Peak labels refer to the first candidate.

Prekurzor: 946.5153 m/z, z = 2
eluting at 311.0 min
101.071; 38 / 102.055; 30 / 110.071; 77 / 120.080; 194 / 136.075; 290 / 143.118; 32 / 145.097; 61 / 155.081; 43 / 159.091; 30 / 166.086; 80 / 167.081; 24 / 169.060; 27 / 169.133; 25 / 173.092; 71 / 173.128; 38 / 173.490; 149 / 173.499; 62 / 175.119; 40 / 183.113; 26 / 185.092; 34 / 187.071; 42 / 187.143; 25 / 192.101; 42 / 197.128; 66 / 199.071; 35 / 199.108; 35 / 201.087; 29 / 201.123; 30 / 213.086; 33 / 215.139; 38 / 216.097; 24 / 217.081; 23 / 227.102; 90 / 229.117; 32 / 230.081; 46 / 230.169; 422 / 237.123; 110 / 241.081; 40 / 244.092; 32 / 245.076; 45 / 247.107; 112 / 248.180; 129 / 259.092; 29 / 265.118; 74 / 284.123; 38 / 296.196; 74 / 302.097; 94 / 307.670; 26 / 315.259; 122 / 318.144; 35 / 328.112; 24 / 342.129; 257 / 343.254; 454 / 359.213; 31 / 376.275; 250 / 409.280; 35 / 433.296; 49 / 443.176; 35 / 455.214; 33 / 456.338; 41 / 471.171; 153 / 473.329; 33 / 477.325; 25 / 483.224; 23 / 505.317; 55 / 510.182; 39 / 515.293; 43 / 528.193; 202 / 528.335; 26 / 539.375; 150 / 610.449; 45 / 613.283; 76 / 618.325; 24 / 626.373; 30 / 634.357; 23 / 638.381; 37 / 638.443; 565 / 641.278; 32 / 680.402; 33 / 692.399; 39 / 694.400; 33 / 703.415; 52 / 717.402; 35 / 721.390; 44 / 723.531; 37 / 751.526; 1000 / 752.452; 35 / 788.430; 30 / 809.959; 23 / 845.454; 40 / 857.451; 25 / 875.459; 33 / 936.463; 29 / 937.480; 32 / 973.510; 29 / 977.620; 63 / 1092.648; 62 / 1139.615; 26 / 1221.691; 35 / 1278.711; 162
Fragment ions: y1 +F at 166.086, y2 +A at 237.123, b1 +[+229.1629]-I at 343.254, b3 +PV at 539.375, b4 +V at 638.443, b5 +L at 751.526, b7 +PE at 977.620, b8 +D at 1092.648, b9 +E at 1221.691, b10 +G at 1278.711, y4-H2O at 483.224, a1 at 315.259, a4 at 610.449, a5 at 723.531, TA-CO internal at 145.097, TA-H2O internal at 155.081, EG-H2O internal at 169.060, PV-CO internal at 169.133, TA internal at 173.092, EG internal at 187.071, PV internal at 197.128, PE-CO internal at 199.108, ED-CO internal at 217.081, PE internal at 227.102, ED internal at 245.076, YT-H2O internal at 247.107, YT internal at 265.118, PVV internal at 296.196, DEG internal at 302.097, PED internal at 342.129, PVVL internal at 409.280, LPED internal at 455.214, PEDE internal at 471.171, PEDEG internal at 528.193, PEDEGI internal at 641.278, imm. E at 102.055, imm. F at 120.080, imm. Y at 136.075, intact tag at 230.169
Peptide matches:
* [+229.1629]-IPVVLPEDEGIYTAF - 99%
Mods: a TMT 6/10/11-plex tag on the N-terminus; Elemental formula: C87[13C]4H139N16[15N]O26; Monoisotopic mass: 1891.0182 Da; Error: -1.1 ppm; Matched intensity: 68%; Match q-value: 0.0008; Observed mass: 1891.016 Da; Specificity: one end was not made by the enzyme

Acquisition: Source species: Sus scrofa domesticus. Protease for the digest: trypsin. The peptide ions were fragmented by HCD; the mass spectrometer was Orbitrap Fusion.